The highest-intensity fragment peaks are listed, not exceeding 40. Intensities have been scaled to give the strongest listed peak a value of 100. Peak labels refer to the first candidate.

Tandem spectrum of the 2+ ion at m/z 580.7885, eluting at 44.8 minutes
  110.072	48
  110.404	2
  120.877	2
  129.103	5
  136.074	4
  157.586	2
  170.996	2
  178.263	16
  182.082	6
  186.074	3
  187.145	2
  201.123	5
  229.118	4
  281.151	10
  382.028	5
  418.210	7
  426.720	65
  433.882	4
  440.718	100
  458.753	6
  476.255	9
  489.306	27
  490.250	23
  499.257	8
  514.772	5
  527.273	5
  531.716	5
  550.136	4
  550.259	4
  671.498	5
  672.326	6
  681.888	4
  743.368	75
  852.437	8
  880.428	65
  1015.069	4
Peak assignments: {"y_1 +Y": 182.082, "y_2 +V": 281.151, "y_3 +H": 418.210, "y_8++": 458.753, "b_6": 672.326, "b_7 +A": 743.368, "b_8 +H": 880.428, "b_8++": 440.718, "b_9++ +V": 490.250, "a_8": 852.437, "immonium H": 110.072, "immonium Y": 136.074}
Sequence: DETRGIAHVY, probability 99%
Modifications: none
Elemental formula: C50H77N15O17
Monoisotopic mass: 1159.5622 Da
Error: +0.2 ppm
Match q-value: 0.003
Neutral mass: 1159.562 Da
Residues whose order the peaks leave open: D1-E2, T3-I6

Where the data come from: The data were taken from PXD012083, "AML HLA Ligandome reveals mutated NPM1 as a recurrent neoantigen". Material from Homo sapiens was analysed. Recorded for this sample: clinical group: acute myeloid leukemia; extract: HLA-bound peptides (immunoprecipitation). The spectra come from peptides that were not subjected to protease digestion. Fragmentation used: HCD.